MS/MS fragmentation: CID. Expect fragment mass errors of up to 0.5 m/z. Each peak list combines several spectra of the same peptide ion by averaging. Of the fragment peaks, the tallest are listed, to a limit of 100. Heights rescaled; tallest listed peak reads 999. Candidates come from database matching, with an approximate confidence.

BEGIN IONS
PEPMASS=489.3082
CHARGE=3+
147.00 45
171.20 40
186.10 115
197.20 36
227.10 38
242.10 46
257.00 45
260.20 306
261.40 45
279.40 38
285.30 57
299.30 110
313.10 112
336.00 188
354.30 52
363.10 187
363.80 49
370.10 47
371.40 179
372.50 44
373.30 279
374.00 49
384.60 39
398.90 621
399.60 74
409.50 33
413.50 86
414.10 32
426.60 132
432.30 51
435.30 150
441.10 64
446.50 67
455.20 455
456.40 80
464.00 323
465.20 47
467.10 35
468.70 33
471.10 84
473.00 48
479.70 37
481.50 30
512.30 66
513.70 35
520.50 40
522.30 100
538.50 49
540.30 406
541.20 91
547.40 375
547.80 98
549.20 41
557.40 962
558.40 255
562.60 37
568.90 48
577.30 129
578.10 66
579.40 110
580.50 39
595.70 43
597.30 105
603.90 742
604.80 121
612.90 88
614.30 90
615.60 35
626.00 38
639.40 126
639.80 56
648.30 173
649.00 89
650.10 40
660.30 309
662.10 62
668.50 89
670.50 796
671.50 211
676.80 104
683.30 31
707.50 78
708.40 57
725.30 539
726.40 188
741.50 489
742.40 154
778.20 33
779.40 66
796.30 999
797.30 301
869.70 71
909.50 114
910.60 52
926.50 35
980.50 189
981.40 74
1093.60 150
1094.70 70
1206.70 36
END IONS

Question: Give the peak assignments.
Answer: y1 147.00; b2 171.20; b3 242.10; y2 260.20; b8²⁺ 299.30; b4 313.10; y6²⁺ 336.00; b9²⁺ 363.10; b5 370.10; y7²⁺ 371.40; y3 373.30; b10²⁺ 398.90; y8²⁺ 435.30; b11²⁺ 455.20; y9²⁺ 464.00; y10²⁺ 520.50; b7-H2O 522.30; b7 540.30; b7+i 541.20; b13²⁺ 547.40; y5 557.40; y5+i 558.40; y12²⁺ 577.30; b8 597.30; b14²⁺ 603.90; y13²⁺ 612.90; y14²⁺ 648.30; b15²⁺ 660.30; y6 670.50; y6+i 671.50; y15²⁺ 676.80; b9 725.30; b9+i 726.40; y7 741.50; y7+i 742.40; b10-NH3 779.40; b10 796.30; b10+i 797.30; y8 869.70; b11 909.50; b11+i 910.60; y9 926.50; b12 980.50; b12+i 981.40; b13 1093.60; b13+i 1094.70; b14 1206.70

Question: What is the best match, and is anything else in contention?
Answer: LGAAGGIGQALALLLK
Certainty: 99%

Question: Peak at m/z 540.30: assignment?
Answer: For m/z 540.30, the assignment is b7: the first 7 residues (LGAAGGI), charge 1+.